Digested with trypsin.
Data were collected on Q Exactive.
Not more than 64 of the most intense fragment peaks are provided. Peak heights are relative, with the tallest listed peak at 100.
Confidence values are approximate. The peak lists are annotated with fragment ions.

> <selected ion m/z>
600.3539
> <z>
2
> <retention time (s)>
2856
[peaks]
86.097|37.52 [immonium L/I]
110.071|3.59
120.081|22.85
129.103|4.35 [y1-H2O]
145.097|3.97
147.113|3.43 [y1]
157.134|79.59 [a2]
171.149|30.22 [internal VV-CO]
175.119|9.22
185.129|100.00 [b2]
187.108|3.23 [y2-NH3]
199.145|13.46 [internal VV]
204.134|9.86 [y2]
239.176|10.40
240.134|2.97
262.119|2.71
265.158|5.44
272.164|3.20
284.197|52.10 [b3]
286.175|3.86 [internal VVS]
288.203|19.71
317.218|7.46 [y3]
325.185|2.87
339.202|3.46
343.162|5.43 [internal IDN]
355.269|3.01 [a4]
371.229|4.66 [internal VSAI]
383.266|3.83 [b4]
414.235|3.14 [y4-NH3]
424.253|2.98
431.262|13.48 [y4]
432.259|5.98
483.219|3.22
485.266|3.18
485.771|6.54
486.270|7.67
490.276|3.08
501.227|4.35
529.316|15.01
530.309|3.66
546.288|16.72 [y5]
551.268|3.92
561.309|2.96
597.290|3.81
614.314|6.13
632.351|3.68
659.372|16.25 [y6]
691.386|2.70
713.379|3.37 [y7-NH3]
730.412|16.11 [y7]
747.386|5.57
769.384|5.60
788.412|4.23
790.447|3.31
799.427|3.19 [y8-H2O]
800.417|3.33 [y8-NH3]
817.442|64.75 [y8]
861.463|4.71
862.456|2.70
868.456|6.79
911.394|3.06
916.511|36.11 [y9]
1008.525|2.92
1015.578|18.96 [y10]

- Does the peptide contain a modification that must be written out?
  Modifications to report: none.

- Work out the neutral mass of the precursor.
  The m/z less the proton mass (1.00728), all multiplied by 2, is 1198.693 Da.

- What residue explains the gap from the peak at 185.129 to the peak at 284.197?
  That is a gap of 99.068, so it matches valine (V) (residue mass 99.068).

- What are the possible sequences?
  AIVVSAIDNLGK [99%]
Another precursor seems to contribute: IGAVHNVVFGGFAPSAVR/3 at m/z 600.00, with 175.12 y1; 432.26 y4; 691.39 b7; 861.46 y9; 1008.53 y10